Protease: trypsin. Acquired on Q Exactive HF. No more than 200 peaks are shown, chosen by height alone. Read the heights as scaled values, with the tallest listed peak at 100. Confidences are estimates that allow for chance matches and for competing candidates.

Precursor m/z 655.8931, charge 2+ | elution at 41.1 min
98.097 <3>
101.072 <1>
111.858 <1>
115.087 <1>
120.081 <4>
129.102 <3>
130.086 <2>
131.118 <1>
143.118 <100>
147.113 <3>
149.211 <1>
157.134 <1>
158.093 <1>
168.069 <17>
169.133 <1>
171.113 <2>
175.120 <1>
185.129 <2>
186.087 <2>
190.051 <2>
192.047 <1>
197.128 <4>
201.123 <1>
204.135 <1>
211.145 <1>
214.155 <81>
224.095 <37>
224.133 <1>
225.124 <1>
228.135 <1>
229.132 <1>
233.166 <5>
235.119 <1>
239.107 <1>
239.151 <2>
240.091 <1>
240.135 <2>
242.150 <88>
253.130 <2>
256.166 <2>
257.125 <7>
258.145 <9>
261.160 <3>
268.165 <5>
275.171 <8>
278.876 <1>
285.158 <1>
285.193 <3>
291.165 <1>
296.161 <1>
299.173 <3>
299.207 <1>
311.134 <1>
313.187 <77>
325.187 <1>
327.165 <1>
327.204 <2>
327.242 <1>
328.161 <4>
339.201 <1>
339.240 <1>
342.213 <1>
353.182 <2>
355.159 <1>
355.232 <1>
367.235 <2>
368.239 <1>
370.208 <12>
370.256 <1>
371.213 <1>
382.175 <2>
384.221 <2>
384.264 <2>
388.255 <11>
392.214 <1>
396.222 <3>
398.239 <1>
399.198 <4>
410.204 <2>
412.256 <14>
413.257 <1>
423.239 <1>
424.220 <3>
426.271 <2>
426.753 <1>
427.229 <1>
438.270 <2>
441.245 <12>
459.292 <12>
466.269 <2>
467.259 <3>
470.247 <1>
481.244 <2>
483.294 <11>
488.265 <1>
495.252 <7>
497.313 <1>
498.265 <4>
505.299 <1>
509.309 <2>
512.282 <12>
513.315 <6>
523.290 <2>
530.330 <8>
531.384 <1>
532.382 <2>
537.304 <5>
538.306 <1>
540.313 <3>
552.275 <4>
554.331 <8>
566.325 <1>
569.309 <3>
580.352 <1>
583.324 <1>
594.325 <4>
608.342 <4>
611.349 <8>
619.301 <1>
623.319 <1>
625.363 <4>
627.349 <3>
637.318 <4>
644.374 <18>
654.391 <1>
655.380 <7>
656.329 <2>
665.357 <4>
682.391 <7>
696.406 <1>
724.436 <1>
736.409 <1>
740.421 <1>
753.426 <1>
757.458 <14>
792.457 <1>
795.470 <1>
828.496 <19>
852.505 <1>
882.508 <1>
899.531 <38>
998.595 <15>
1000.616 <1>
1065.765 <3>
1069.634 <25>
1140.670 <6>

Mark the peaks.
y1 +K: 147.11
y2 +Q: 275.17
y3 +I: 388.26
y4 +A: 459.29
y5 +A: 530.33
y6 +N: 644.37
y7 +I: 757.46
y8 +A: 828.50
y9 +A: 899.53
y10 +V: 998.60
y11 +A: 1069.63
y12 +A: 1140.67
b1 +(cam)-L: 171.11
b2 +A: 242.15
b3 +A: 313.19
b4 +V: 412.26
b5 +A: 483.29
b6 +A: 554.33
b9 +INA: 852.51
y1-H2O: 129.10
y1-NH3: 130.09
y2-NH3: 258.15
y6-NH3: 627.35
y7-NH3: 740.42
y9-NH3: 882.51
a1: 143.12
a2: 214.16
a3: 285.19
int. AI-CO: 157.13
int. NA-CO: 158.09
int. AI: 185.13
int. NA: 186.09
int. IN: 228.14
int. AAI: 256.17
int. NAA: 257.13
int. AIN: 299.17
int. VAAI: 355.23
int. AAIN: 370.21
int. AAIQ: 384.22
immonium Q: 101.07
int. AAIN isotope: 371.21
b4 isotope: 413.26

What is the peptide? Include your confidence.
(cam)-LAAVAAINAAIQK - 0.85

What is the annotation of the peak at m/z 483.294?
You are looking at b5 at m/z 483.294, which corresponds to the first 5 residues (LAAVA), charge 1+.